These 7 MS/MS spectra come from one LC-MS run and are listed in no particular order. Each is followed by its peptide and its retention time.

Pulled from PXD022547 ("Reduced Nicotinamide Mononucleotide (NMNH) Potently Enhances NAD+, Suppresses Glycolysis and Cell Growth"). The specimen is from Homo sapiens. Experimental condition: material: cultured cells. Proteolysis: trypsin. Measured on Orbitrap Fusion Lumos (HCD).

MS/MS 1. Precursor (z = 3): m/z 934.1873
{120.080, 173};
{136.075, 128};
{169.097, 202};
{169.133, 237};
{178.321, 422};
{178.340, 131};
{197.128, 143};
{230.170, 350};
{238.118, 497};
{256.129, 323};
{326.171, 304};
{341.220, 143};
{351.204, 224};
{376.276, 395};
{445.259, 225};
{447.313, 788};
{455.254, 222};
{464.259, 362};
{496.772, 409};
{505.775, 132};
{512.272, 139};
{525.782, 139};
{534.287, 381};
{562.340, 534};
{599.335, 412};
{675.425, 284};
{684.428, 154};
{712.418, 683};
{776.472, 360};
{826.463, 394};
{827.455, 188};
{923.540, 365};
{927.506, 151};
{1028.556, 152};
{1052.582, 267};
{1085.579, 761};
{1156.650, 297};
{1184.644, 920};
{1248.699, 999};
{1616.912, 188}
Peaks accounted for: {"376.276": "y1 +K(tmt)", "447.313": "y2 +A", "562.340": "y3 +D", "675.425": "y4 +I", "776.472": "y5 +T", "923.540": "y6 +F", "1052.582": "y7 +E", "1248.699": "y9 +PV", "1616.912": "y13", "445.259": "b3 +(tmt)-ASG", "599.335": "b5 +PG", "712.418": "b6 +L", "826.463": "b7 +N", "927.506": "b8 +T", "1028.556": "b9 +T", "1085.579": "b10 +G", "1184.644": "b11 +V", "684.428": "a6", "1156.650": "a11", "169.097": "internal PA", "169.133": "internal VP-CO", "197.128": "internal VP", "238.118": "internal PAS-H2O", "256.129": "internal PAS", "326.171": "internal PVE", "120.080": "imm(F)", "230.170": "tag ion"}
Candidates, best first:
1. (tmt)-ASGPGLNTTGVPASLPVEFTIDAK(tmt) (prob. 99%)
tR = 90.5 min

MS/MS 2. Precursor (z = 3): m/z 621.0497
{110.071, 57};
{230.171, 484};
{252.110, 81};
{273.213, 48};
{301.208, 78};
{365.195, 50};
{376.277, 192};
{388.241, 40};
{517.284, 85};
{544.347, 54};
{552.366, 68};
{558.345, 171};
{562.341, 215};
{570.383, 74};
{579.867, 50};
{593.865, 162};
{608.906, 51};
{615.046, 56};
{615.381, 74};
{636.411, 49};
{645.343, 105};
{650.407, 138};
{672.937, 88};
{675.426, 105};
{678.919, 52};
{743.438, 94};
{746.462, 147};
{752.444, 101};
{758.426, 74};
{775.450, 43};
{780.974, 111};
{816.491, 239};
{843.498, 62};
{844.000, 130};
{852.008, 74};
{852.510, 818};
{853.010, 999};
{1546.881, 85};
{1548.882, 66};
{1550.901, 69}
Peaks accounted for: {"376.277": "y1 +K(tmt)", "562.341": "y3 +GE", "675.426": "y4 +L", "746.462": "y5 +A", "552.366": "y6^2 +K(tmt)", "608.906": "y7^2 +L", "672.937": "y8^2 +Q", "780.974": "y10^2 +SE", "301.208": "b1 +(tmt)-A", "388.241": "b2 +S", "517.284": "b3 +E", "645.343": "b4 +Q", "758.426": "b5 +L", "558.345": "b6^2 +K(tmt)", "593.865": "b7^2 +A", "650.407": "b8^2 +L", "678.919": "b9^2 +G", "743.438": "b10^2 +E", "273.213": "a1", "615.046": "precursor-H2O^3", "615.381": "precursor-NH3^3", "230.171": "tag ion"}
Candidates, best first:
1. (tmt)-ASEQLK(tmt)ALGEK(tmt) (prob. 99%)
tR = 43.5 min

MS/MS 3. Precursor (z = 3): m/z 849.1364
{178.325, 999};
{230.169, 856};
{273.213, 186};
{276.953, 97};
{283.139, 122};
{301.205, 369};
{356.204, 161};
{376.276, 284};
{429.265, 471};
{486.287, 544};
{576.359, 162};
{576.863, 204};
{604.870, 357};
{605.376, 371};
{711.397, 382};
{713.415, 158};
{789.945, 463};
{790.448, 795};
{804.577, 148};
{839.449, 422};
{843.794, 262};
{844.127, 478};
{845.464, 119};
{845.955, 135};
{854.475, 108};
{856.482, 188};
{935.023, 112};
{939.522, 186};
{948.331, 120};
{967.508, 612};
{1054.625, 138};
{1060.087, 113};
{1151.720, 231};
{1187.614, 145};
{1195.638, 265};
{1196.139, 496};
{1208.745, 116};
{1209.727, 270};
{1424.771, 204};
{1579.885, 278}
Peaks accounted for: {"376.276": "y1 +K(tmt)", "804.577": "y3 +AK(tmt)", "1151.720": "y6 +PSY", "576.359": "y6^2", "1208.745": "y7 +G", "604.870": "y7^2", "789.945": "y11^2", "301.205": "b1 +(tmt)-A", "429.265": "b2 +Q", "486.287": "b3 +G", "711.397": "b5 +PQ", "839.449": "b6 +Q", "967.508": "b7 +Q", "845.464": "y12-NH3^2", "273.213": "a1", "939.522": "a7", "283.139": "internal QGP", "230.169": "tag ion", "576.863": "y6^2+i", "605.376": "y7^2+i", "790.448": "y11^2+i"}
Candidates, best first:
1. (tmt)-AQGPQQQPGSEGPSYAK(tmt)K(tmt) (prob. 99%)
tR = 32.5 min

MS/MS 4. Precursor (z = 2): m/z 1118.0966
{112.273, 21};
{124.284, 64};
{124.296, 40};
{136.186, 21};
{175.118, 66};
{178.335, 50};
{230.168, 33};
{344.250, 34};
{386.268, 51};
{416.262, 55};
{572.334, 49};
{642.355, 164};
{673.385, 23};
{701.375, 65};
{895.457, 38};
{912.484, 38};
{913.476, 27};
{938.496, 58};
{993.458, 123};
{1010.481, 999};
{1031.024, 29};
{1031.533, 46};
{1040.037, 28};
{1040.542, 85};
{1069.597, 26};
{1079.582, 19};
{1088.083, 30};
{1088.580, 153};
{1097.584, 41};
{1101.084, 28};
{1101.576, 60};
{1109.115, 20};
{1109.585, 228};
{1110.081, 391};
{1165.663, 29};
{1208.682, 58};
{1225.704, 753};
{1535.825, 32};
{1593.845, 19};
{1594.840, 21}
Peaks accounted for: {"175.118": "y1 +R", "416.262": "y3 +QL", "642.355": "y5 +PE", "1225.704": "y8 +PK(tmt)E", "386.268": "b1 +(tmt)-R", "572.334": "b3 +GE", "701.375": "b4 +E", "895.457": "b6 +GH", "1010.481": "b7 +D", "1593.845": "b10 +PK(tmt)E", "1031.024": "b14^2", "1208.682": "y8-NH3", "993.458": "b7-NH3", "673.385": "a4", "1109.585": "precursor-NH3^2", "230.168": "tag ion", "1031.533": "b14^2+i", "1110.081": "precursor-NH3^2+i", "1594.840": "b10+i"}
Candidates, best first:
1. (tmt)-RGEEGHDPK(tmt)EPEQLR (prob. 99%)
tR = 23.0 min

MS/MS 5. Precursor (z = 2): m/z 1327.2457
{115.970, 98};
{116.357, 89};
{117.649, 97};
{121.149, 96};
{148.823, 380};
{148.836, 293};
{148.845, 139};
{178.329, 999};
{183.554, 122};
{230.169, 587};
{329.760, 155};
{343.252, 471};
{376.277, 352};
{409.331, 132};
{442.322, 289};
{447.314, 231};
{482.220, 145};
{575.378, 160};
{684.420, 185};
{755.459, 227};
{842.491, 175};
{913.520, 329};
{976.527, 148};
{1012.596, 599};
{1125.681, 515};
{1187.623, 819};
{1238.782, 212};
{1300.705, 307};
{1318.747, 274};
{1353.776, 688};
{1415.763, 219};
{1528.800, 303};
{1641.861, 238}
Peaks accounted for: {"376.277": "y1 +K(tmt)", "447.314": "y2 +A", "575.378": "y3 +Q", "976.527": "y8", "1187.623": "y10 +PN", "1300.705": "y11 +L", "1528.800": "y13 +LD", "343.252": "b1 +(tmt)-L", "442.322": "b2 +V", "684.420": "b5 +GQG", "755.459": "b6 +A", "842.491": "b7 +S", "913.520": "b8 +A", "1012.596": "b9 +V", "1125.681": "b10 +L", "1238.782": "b11 +L", "1353.776": "b12 +D", "1318.747": "precursor-NH3^2", "230.169": "tag ion"}
Candidates, best first:
1. (tmt)-LVGQGASAVLLDLPNSGGEAQAK(tmt) (prob. 99%)
tR = 81.3 min

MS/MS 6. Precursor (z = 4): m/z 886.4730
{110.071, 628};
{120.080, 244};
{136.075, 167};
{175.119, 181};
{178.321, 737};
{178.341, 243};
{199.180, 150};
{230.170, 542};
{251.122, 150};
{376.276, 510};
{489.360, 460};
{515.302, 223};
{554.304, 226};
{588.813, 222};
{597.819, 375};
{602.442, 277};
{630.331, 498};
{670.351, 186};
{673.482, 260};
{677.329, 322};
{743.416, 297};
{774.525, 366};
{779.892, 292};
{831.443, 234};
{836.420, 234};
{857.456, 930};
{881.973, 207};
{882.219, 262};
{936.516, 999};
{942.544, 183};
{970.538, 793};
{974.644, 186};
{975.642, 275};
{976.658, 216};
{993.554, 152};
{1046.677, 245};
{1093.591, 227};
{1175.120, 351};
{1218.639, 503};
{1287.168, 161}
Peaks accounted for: {"175.119": "y1 +R", "677.329": "y5", "831.443": "y11^2", "936.516": "y13^2 +PI", "1093.591": "y16^2 +SNL", "1175.120": "y17^2 +Y", "1218.639": "y18^2 +S", "1287.168": "y19^2 +H", "515.302": "b3 +(tmt)-AVD", "630.331": "b4 +D", "743.416": "b5 +L", "857.456": "b6 +N", "970.538": "b7 +L", "554.304": "b8^2 +H", "597.819": "b9^2 +S", "779.892": "b12^2 +YSN", "836.420": "b13^2 +L", "588.813": "b9-H2O^2", "670.351": "b10-H2O^2", "942.544": "a7", "881.973": "precursor-H2O^4", "882.219": "precursor-NH3^4", "110.071": "imm(H)", "136.075": "imm(Y)", "230.170": "tag ion"}
Candidates, best first:
1. (tmt)-AVDDLNLHSYSNLPIWVNK(tmt)LDMEIER (prob. 99%)
tR = 93.5 min

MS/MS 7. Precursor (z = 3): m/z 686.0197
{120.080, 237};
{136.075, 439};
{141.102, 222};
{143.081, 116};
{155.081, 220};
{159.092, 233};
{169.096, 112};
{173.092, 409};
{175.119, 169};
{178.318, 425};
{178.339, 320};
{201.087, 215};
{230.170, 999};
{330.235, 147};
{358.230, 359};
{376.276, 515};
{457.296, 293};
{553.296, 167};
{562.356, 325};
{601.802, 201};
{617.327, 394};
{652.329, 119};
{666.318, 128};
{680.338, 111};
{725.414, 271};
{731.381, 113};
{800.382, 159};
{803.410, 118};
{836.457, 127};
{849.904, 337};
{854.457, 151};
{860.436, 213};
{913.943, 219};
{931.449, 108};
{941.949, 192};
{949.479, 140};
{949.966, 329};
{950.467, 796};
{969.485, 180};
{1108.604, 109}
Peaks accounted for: {"376.276": "y1 +K(tmt)", "562.356": "y2 +W", "725.414": "y3 +Y", "854.457": "y4 +E", "969.485": "y5 +D", "800.382": "y10^2", "849.904": "y11^2 +V", "358.230": "b1 +(tmt)-Q", "457.296": "b2 +V", "617.327": "b3 +C(cam)", "803.410": "b4 +W", "860.436": "b5 +G", "931.449": "b6 +A", "601.802": "b8^2 +RD", "666.318": "b9^2 +E", "836.457": "y4-H2O", "330.235": "a1", "680.338": "precursor-NH3^3", "136.075": "imm(Y)", "159.092": "imm(W)", "230.170": "tag ion"}
Candidates, best first:
1. (tmt)-QVC(cam)WGARDEYWK(tmt) (prob. 99%)
tR = 52.8 min